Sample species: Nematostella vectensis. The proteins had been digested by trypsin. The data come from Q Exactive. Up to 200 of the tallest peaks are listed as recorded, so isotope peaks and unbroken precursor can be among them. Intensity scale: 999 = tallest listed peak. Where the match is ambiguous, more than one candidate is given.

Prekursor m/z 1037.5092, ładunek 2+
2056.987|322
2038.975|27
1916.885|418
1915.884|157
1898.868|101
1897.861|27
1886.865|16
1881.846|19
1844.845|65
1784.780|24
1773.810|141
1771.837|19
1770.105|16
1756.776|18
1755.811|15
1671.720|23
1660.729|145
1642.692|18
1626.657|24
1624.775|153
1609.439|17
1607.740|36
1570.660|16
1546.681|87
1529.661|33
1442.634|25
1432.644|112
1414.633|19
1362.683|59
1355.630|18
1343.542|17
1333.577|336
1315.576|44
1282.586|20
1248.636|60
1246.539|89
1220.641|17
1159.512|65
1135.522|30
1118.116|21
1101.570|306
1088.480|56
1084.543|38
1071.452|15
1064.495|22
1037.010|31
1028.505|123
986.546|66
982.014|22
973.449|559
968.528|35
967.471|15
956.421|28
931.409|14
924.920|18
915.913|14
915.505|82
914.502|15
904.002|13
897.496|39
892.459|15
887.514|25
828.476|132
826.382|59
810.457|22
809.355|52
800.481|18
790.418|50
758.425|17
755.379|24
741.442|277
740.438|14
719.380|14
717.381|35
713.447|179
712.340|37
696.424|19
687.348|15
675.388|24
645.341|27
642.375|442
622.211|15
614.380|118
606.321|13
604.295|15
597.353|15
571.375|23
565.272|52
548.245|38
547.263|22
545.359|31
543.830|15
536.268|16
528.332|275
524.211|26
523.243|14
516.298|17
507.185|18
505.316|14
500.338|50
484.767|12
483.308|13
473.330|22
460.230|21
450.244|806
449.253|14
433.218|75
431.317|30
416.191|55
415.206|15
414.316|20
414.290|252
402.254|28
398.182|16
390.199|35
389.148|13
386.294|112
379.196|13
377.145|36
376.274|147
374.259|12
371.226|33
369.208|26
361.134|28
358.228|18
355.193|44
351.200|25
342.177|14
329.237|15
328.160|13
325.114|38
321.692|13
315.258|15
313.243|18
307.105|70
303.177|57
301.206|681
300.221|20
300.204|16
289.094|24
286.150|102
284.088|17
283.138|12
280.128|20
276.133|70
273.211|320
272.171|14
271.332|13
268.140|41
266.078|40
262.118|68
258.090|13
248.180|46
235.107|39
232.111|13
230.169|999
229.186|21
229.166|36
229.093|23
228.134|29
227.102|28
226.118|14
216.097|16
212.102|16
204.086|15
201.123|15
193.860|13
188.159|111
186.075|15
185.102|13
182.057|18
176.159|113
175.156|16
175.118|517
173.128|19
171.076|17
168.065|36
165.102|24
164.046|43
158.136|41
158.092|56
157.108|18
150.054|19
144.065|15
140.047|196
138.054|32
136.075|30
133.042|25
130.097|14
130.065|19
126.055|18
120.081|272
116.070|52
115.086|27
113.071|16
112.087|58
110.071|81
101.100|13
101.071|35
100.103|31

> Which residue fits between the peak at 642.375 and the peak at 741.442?
A gap of 99.067 fits valine (V), residue mass 99.068.

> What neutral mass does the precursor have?
2073.004 Da = 2 × (m/z − 1.00728).

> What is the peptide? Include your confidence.
(+229.16)-ALNNVSSADFNFDFQR
How sure: 99%

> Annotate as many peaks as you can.
y1 175.118 | y2 303.177 | y3 450.244 | y4 565.272 | y5 712.340 | y6 826.382 | y7 973.449 | y8 1088.480 | y9 1159.512 | y10 1246.539 | y11 1333.577 | y12 1432.644 | y13 1546.681 | y14 1660.729 | y15 1773.810 | b1 301.206 | b2 414.290 | b3 528.332 | b4 642.375 | b5 741.442 | b6 828.476 | b7 915.505 | b8 986.546 | b9 1101.570 | b10 1248.636 | b11 1362.683 | b13 1624.775 | b14 1771.837 | y1-H2O 157.108 | y1-NH3 158.092 | y2-NH3 286.150 | y3-NH3 433.218 | y4-H2O 547.263 | y4-NH3 548.245 | y6-NH3 809.355 | y7-NH3 956.421 | y8-NH3 1071.452 | y11-H2O 1315.576 | y12-H2O 1414.633 | y13-NH3 1529.661 | y15-H2O 1755.811 | y15-NH3 1756.776 | b6-H2O 810.457 | b7-H2O 897.496 | b8-H2O 968.528 | b9-NH3 1084.543 | b13-NH3 1607.740 | a1 273.211 | a2 386.294 | a3 500.338 | a4 614.380 | a5 713.447 | a6 800.481 | a7 887.514 | a10 1220.641 | precursor-H2O^2 1028.505 | LN internal 228.134 | NN internal 229.093 | FN internal 262.118 | FQ internal 276.133 | NNV internal 328.160 | LNN internal 342.177 | SSAD internal 361.134 | DFN internal 377.145 | DFNF internal 524.211 | Imm-Q 101.071 | Imm-R-NH3 112.087 | Imm-F 120.081 | intact tag 230.169

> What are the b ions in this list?
b1, b2, b3, b4, b5, b6, b7, b8, b9, b10, b11, b13 and b14.

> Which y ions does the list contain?
y1, y2, y3, y4, y5, y6, y7, y8, y9, y10, y11, y12, y13, y14 and y15.

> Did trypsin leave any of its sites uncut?
None present.

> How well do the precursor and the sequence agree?
m/z (calc) = 1037.5132; error = -3.9 ppm.